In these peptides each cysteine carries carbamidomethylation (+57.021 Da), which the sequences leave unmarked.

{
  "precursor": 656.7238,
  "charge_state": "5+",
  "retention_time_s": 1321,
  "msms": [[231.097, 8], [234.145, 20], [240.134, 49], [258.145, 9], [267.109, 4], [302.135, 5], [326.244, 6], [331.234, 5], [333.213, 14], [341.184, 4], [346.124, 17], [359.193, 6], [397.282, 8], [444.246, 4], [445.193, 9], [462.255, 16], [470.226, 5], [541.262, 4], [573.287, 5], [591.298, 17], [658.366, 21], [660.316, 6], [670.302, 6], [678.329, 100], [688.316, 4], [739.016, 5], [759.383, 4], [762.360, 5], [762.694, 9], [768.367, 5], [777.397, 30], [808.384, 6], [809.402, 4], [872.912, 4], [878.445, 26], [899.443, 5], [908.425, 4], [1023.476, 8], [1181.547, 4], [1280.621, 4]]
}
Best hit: EKTEAEPTHVNEEKLEHETAVTVSEEVSK
Estimated confidence: probable
Formula: C138H223N37O55; Monoisotopic mass: 3278.5790 Da; Precursor error: +1.1 ppm; Share of listed intensity explained: 81%; Bond coverage: 12 of 28; Source protein: A-kinase anchor protein 12 (AKAP12, Q02952); Location: 1344-1372; Organism: Homo sapiens; Precursor neutral mass: 3278.583 Da; Order taken from the database: E1-K2, E4-E6, P7-H9, V10-A20, S28-K29
Identified fragments: 678.329 = y6 | 240.134 = b2-H2O | 777.397 = y7 | 878.445 = y8 | 234.145 = y2 | 346.124 = SEE internal | 591.298 = y5 | 462.255 = y4 | 333.213 = y3 | 445.193 = VSEE internal | 258.145 = b2 | 231.097 = TE internal | 1023.476 = b9 | 670.302 = b6-H2O | 660.316 = y6-H2O | 359.193 = b3 | 470.226 = b4-H2O | 768.367 = b20+++ | 573.287 = y5-H2O | 302.135 = TEA internal | 444.246 = y4-H2O | 341.184 = b3-H2O | 759.383 = y7-H2O | 541.262 = b5-H2O | 688.316 = b6 | 267.109 = EH internal

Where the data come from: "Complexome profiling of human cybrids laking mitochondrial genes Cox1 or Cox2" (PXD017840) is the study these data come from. The biological material was derived from Homo sapiens. Proteins were subjected to digestion with trypsin. For these measurements the instrument was Q Exactive and fragmentation was done by HCD.